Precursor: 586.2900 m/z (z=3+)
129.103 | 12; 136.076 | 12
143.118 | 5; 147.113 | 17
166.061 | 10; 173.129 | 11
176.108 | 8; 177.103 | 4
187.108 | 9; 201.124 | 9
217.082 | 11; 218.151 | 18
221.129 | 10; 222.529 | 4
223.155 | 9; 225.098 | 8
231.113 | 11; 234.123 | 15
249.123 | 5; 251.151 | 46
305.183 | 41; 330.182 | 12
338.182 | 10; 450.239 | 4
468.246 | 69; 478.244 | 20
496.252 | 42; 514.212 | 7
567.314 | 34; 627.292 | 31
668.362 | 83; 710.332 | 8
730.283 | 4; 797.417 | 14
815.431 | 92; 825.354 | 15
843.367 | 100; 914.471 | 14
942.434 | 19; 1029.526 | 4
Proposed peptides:
1) IHSSAMTDVFTVYSAK	confident, 99%
PTMs: none
Precursor mass error: -1.1 ppm
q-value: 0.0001
Neutral mass: 1755.848 Da
Order taken from the database: I1-H2, S4-A5
Annotated peaks:
m/z 147.11: y1 +K
m/z 218.15: y2 +A
m/z 305.18: y3 +S
m/z 468.25: y4 +Y
m/z 567.31: y5 +V
m/z 668.36: y6 +T
m/z 815.43: y7 +F
m/z 1029.53: y9 +DV
m/z 251.15: b2 +IH
m/z 338.18: b3 +S
m/z 496.25: b5 +SA
m/z 627.29: b6 +M
m/z 843.37: b8 +TD
m/z 942.43: b9 +V
m/z 129.10: y1-18
m/z 201.12: y2-17
m/z 450.24: y4-18
m/z 797.42: y7-18
m/z 478.24: b5-18
m/z 825.35: b8-18
m/z 223.16: a2
m/z 217.08: internal TD
m/z 221.13: internal FT-28
m/z 225.10: internal HS
m/z 231.11: internal FT-18
m/z 249.12: internal FT
m/z 136.08: imm Y

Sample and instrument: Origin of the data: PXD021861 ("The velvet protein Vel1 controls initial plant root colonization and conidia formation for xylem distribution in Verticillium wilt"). In terms of species, the sample is from Verticillium dahliae JR2. Conditions of this sample: strain: JR2; material: mycelium; medium: potato dextrose medium; time: 72 h growth; extract: GFP-Trap affinity pull-down. Proteins were subjected to digestion with trypsin. What were the spectra measured on? Q Exactive HF. Multiply charged fragments may be listed at their singly charged m/z, since the data were charge-deconvoluted.